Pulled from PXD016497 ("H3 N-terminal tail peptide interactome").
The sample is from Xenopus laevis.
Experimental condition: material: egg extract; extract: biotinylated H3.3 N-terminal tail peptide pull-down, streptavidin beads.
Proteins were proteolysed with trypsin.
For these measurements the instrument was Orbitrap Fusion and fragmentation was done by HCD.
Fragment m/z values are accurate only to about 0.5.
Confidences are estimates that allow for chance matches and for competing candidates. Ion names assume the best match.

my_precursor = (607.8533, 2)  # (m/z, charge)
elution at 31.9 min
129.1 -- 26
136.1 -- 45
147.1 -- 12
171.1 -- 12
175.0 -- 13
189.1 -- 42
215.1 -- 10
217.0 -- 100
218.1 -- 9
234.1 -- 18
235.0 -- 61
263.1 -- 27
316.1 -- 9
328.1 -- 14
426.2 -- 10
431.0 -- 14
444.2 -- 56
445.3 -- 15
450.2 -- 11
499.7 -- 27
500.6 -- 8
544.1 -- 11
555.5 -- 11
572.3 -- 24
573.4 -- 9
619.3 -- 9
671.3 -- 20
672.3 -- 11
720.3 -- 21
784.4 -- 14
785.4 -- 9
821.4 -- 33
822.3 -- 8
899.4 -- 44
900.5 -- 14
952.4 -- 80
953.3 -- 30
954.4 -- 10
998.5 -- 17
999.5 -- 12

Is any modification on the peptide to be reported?
No, there is none to report.

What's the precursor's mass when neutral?
M = (m/z − 1.00728) × 2 = 1213.692 Da.

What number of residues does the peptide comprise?
Its length is 11 residues.

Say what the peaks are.
129.1 [y1-H2O], 147.1 [y1], 189.1 [a2], 217.0 [b2], 234.1 [y2], 316.1 [b3], 426.2 [y4-H2O], 431.0 [b4], 444.2 [y4], 445.3 [y4 isotope], 450.2 [y8++], 499.7 [y9++], 544.1 [b5], 572.3 [y5], 573.4 [y5 isotope], 671.3 [y6], 672.3 [y6 isotope], 784.4 [y7], 899.4 [y8], 900.5 [y8 isotope], 998.5 [y9], 999.5 [y9 isotope]

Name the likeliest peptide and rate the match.
SEVDLVKPLSK [confident, 99%]

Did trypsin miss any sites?
Zero.

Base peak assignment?
Peak at m/z 217.0, assigned b2: the first 2 residues (SE), charge 1+.

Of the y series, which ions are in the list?
y1, y2, y4, y5, y6, y7, y8 and y9.